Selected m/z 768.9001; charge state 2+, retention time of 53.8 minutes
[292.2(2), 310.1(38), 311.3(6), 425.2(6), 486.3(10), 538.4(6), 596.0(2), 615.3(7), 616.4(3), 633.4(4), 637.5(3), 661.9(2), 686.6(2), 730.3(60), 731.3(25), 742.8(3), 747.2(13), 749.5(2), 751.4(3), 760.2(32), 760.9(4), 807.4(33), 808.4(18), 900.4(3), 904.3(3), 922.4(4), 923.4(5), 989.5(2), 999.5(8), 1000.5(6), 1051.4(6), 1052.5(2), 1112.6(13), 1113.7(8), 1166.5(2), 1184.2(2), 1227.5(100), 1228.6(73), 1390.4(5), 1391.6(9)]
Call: TIRDEN(+0.98)GLVIDYK (98%)
Modified residues: deamidation on N6; Elemental formula: C67H109N17O24; Error: +1.6 ppm; Bond coverage: 9 of 12; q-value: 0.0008; Protein match: Formate acetyltransferase (SAMN02745229_02783, A0A1M5ZWD1); Organism: Butyrivibrio fibrisolvens; Precursor neutral mass: 1535.786 Da
Labelled peaks:
ion	m/z
y(2)	310.1
y(3)	425.2
y(4)	538.4
y(5)	637.5
y(7)	807.4
y(8)	922.4
y(9)	1051.4
y(10)	1166.5
y(11)++	661.9
b(4)	486.3
b(5)	615.3
b(6)	730.3
b(8)	900.4
b(9)	999.5
b(10)	1112.6
b(11)	1227.5
y(2)-H2O	292.2
y(8)-H2O	904.3
precursor-H2O++	760.2
b(5) isotope	616.4
b(6) isotope	731.3
y(7) isotope	808.4
b(9) isotope	1000.5
y(9) isotope	1052.5
b(10) isotope	1113.7
b(11) isotope	1228.6

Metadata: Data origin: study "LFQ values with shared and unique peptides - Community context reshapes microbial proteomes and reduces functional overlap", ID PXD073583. Cell pellets sonicated, proteins separated by SDS-PAGE with in-gel digestion, or S-Trap plus basic pH reversed-phase fractionation for pairwise pellets; supernatants enriched with StrataClean beads then gel. C18 nanoLC, CID data-dependent MS/MS on LTQ Orbitrap, Velos Pro or Elite. Sample conditions: medium: YCFA medium. The enzyme used for digestion was trypsin. The spectra were recorded with CID fragmentation. Low-resolution MS/MS; allow 0.5 m/z on fragment masses.